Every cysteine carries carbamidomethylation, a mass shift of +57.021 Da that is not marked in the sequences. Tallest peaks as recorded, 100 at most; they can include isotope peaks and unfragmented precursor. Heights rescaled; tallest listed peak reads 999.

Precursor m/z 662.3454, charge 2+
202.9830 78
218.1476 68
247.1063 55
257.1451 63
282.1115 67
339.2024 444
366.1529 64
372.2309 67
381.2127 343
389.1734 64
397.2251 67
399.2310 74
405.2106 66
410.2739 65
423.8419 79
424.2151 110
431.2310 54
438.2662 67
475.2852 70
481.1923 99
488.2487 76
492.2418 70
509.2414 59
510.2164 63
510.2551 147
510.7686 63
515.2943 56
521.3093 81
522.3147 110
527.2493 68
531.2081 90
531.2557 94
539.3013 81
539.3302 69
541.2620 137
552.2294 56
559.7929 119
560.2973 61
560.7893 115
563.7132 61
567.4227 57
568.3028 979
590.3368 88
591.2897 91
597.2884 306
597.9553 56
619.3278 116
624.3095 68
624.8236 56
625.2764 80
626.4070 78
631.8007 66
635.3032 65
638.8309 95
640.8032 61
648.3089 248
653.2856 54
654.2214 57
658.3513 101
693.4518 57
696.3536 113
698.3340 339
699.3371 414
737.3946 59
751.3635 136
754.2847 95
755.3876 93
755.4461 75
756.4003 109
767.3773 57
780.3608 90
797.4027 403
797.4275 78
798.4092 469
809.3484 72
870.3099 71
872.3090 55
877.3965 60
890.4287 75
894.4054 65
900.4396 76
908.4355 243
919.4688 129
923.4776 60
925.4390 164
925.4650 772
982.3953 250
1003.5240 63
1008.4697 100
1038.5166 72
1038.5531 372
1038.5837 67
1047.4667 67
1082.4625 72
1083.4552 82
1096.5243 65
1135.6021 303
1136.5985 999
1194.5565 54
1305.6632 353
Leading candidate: STPLQVTSEYAK
Reliability: 99%
Mods: none; Calculated mass: 1322.6718 Da; Error: +3.4 ppm; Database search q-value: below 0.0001; Protein's organism: Schizosaccharomyces pombe; Precursor neutral mass: 1322.676 Da; Order not fixed by the main ion series: S1-T2, A11-K12
Peak identities:
218.1476,y2
339.2024,int PLQ
381.2127,y3
481.1923,int TSEY
492.2418,y4-H2O
510.2551,y4
510.7686,y9-H2O^2
559.7929,y10-NH3^2
560.2973,y10-NH3^2+i
568.3028,y10^2
597.2884,y5
698.3340,y6
797.4027,y7
908.4355,y8-NH3
925.4650,y8
1038.5531,y9
1135.6021,y10

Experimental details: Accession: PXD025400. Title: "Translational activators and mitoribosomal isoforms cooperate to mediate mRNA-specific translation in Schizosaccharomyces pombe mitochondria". The sample under study is from Schizosaccharomyces pombe 927. Sample details: material: mitochondria; extract: anti-cMyc immunoprecipitate. Proteins were digested with trypsin. The data come from timsTOF Pro.